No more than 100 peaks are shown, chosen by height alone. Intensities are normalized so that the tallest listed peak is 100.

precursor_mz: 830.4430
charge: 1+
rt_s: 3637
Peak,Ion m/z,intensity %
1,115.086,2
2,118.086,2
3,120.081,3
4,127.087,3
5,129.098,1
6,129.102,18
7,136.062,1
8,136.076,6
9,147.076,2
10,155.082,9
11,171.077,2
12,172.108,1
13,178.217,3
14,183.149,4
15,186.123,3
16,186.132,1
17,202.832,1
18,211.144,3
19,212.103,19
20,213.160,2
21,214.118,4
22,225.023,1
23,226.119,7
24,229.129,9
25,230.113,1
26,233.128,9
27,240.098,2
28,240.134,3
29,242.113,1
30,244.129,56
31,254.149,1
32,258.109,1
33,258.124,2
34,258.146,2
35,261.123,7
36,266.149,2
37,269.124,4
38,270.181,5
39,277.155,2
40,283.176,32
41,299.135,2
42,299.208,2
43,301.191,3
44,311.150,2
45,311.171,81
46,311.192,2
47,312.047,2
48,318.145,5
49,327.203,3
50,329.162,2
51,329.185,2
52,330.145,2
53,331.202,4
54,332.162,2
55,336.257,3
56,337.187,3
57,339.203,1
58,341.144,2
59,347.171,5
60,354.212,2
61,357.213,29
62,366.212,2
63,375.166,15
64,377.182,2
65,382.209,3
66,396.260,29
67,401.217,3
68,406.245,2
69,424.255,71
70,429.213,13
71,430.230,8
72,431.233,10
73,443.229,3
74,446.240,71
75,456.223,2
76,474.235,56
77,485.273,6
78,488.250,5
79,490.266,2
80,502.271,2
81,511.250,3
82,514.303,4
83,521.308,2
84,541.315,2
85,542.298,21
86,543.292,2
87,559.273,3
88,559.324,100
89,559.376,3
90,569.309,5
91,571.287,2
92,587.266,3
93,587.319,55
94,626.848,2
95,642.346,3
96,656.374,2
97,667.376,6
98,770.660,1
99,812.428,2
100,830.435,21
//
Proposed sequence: YPGGVLPGA
Confidence: confident
Molecular formula: C39H59N9O11; Precursor mass error: +2.8 ppm; Intensity explained: 69%; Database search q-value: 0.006; Species: Homo sapiens; Precursor neutral mass: 829.436 Da; Stretches of unproven order: G8-A9
Fragment annotation:
147.076  y_2+
244.129  y_3+
357.213  y_4+
667.376  y_8+
261.123  b_2+
318.145  b_3+
375.166  b_4+
474.235  b_5+
587.319  b_6+
226.119  y_3-H2O+
339.203  y_4-H2O+
456.223  b_5-H2O+
569.309  b_6-H2O+
233.128  a_2+
347.171  a_4+
446.240  a_5+
559.324  a_6+
812.428  parent-H2O+
830.435  parent+
212.103  int. PGG
214.118  int. GGV
270.181  int. GVL
311.171  int. PGGV
327.203  int. GGVL
424.255  int. PGGVL
521.308  int. PGGVLP
136.076  imm(Y)

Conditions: The sample was taken from Homo sapiens. Recorded for this sample: extract: HLA-I bound peptides (immunoprecipitation). No protease digestion was performed before the peptides were measured. Acquisition details: instrument Orbitrap Fusion Lumos, fragmentation HCD.